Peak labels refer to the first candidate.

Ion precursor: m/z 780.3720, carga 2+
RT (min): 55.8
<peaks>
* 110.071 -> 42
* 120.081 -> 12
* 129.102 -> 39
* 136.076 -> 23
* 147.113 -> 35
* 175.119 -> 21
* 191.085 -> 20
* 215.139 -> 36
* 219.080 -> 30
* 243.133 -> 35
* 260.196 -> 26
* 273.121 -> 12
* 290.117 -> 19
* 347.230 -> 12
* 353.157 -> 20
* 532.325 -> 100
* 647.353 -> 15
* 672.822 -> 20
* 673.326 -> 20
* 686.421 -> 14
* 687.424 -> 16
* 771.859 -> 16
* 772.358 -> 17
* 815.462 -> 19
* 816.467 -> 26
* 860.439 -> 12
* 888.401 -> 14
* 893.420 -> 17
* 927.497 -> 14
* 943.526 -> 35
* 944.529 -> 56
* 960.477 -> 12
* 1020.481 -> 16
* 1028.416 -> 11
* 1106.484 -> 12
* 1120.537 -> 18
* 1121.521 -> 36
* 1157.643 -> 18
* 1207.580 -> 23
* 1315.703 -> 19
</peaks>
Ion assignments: [(175.119, "y1 +R"), (532.325, "y4 +PFI"), (647.353, "y5 +D"), (893.420, "y7 +MD"), (1120.537, "y9 +NI"), (1207.580, "y10 +S"), (672.822, "y11++ +H"), (353.157, "b3 +TNH"), (1028.416, "b9"), (771.859, "p-NH3++"), (110.071, "immonium H"), (120.081, "immonium F"), (673.326, "y11++ isotope"), (772.358, "p-NH3++ isotope")]
Likeliest peptide: TNHSNIMDDPFIR (0.99)
Calculated mass: 1558.7198 Da; Backbone bonds with an ion: 7 of 12; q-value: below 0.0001; Source protein: COP9 signalosome complex subunit 2 (Cops2, P61202); Residues whose order the peaks leave open: T1-N2, N5-I6, M7-D8, P10-I12

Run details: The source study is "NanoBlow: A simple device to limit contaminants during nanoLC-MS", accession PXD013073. Origin (species): Mus musculus. Sample conditions: material: brain tryptic digest; dose: 100 ng peptide injected. Digestion of the proteins employed trypsin. These are HCD spectra acquired on Q Exactive.